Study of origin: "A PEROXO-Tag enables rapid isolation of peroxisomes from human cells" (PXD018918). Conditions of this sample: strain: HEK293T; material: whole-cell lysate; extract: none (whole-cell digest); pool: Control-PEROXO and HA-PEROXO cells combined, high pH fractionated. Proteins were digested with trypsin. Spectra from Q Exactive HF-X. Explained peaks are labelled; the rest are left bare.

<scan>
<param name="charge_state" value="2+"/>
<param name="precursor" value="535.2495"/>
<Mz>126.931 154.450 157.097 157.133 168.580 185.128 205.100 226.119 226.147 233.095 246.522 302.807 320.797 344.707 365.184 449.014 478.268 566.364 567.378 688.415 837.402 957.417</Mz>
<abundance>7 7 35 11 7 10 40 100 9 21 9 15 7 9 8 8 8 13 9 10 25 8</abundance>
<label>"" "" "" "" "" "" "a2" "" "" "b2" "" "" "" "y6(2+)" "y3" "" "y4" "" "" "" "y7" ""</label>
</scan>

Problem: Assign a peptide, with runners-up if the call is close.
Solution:
1) TMC[Methylthio]PLLSMK [firm, 99%]

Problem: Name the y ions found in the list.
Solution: y3, y4, y6 and y7.

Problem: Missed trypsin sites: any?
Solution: There are none.

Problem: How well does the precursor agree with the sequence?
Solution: m/z calculated: 535.2493. Resulting error: +0.4 ppm.

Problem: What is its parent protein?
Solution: Condensin complex subunit 2 (NCAPH, Q15003), residues 416 to 424.